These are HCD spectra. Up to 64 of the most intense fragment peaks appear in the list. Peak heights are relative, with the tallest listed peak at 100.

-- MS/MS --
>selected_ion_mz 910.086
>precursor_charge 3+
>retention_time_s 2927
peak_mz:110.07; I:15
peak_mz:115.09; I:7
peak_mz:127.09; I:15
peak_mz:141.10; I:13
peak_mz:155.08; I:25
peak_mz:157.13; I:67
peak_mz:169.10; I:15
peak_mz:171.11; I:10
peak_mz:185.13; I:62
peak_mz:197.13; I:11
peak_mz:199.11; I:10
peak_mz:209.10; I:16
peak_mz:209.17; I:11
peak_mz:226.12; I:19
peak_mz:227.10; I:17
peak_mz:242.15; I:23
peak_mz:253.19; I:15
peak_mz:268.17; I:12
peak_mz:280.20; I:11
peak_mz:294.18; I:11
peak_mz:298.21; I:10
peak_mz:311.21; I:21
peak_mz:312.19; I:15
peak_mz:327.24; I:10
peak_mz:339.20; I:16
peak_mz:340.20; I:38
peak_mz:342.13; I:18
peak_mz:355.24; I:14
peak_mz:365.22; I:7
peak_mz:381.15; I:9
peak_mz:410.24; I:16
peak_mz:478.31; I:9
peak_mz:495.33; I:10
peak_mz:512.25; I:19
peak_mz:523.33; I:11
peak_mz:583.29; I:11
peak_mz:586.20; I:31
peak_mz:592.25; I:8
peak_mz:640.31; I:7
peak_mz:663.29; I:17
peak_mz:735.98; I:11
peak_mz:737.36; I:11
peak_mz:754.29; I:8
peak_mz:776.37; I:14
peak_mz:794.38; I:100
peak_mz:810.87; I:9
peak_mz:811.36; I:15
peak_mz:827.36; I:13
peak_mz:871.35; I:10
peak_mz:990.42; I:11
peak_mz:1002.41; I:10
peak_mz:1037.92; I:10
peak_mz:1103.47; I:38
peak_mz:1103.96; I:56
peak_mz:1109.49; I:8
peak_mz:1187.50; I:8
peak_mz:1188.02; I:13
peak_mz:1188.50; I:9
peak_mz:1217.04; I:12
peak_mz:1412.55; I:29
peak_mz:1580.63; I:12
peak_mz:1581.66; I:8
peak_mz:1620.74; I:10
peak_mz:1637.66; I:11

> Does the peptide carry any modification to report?
No.

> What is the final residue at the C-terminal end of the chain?
Leucine or isoleucine (L/I)

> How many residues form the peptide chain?
Length: 27 residues.

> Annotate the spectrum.
y(3) +HAL 340.20, y(5) +GD 512.25, y(6) +A 583.29, y(7) +G 640.31, y(8) +P 737.36, y(9) +G 794.38, y(12) +AED 1109.49, y(16) 1620.74, y(16)^2 810.87, y(19)^2 +DED 990.42, y(21)^2 +PE 1103.47, y(23)^2 +PA 1187.50, b(2) +AL 185.13, b(3) +L 298.21, b(4) +G 355.24, b(6) +PA 523.33, y(9)-H2O 776.37, b(3)-H2O 280.20, a(2) 157.13, a(4) 327.24, a(6) 495.33, internal GP-CO 127.09, internal PA-CO 141.10, internal GP 155.08, internal PA 169.10, internal LG 171.11, internal PE-CO 199.11, internal HA 209.10, internal GPA 226.12, internal PE 227.10, internal LGP 268.17, internal LGPA 339.20, internal PED 342.13, internal AGDH 381.15, internal PEDED 586.20, imm(H) 110.07, y(21)^2 isotope 1103.96

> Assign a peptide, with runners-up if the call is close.
* ALLGPAPEDEDERPEAEDGPGAGDHAL, 0.99

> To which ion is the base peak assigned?
It is y(9) at m/z 794.38: the last 9 residues (GPGAGDHAL), charge 1+.